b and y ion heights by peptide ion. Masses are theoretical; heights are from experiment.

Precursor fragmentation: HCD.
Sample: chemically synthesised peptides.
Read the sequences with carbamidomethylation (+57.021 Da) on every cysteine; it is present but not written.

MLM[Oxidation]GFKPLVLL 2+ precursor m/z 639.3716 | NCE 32
<peaks>
1033.557 <999> b9
245.186 <709> y2
245.132 <340> b2
132.102 <310> y1
934.489 <290> b8
886.576 <260> y8
392.167 <250> b3
596.257 <230> b5
554.391 <190> y5
1146.641 <150> b10
517.282 <130> b9^2+
682.486 <80> y6
829.555 <70> y7
449.189 <60> b4
724.352 <60> b6
</peaks>

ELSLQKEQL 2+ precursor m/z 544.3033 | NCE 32
<peaks>
845.473 <999> y7
517.298 <970> y4
243.134 <881> b2
645.357 <764> y5
132.102 <382> y1
828.446 <353> b7
758.441 <294> y6
330.166 <176> b3
260.160 <147> y2
379.724 <59> y6^2+
389.203 <59> y3
956.505 <59> b8
414.727 <29> b7^2+
699.404 <29> b6
</peaks>

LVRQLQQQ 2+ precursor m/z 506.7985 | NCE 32
<peaks>
738.462 <999> b6
610.404 <380> b5
147.076 <370> y1
866.521 <340> b7
800.437 <280> y6
497.319 <220> b4
369.261 <180> b3
275.135 <150> y2
369.735 <80> b6^2+
</peaks>

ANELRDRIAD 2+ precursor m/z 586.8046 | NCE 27
<peaks>
520.286 <999> b9^2+
429.743 <699> y7^2+
474.267 <440> y4
699.342 <380> b6
428.225 <280> b7^2+
205.082 <140> y2
186.087 <120> b2
484.767 <120> b8^2+
589.294 <110> y5
315.130 <90> b3
134.045 <80> y1
494.265 <80> y8^2+
584.315 <50> b5
551.286 <40> y9^2+
</peaks>

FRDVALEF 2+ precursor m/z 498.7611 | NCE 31
<peaks>
166.086 <999> y1
702.393 <939> b6
831.436 <889> b7
589.309 <799> b5
518.272 <110> b4
419.204 <80> b3
295.129 <30> y2
304.177 <30> b2
</peaks>

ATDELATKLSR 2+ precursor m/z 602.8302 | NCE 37
<peaks>
675.415 <999> y6
175.119 <789> y1
604.378 <559> y5
788.499 <470> y7
1032.568 <470> y9
917.541 <290> y8
375.235 <210> y3
503.330 <180> y4
417.162 <140> b4
173.092 <130> b2
288.119 <130> b3
567.312 <110> y10^2+
262.151 <100> y2
394.753 <70> y7^2+
516.788 <60> y9^2+
1133.616 <50> y10
</peaks>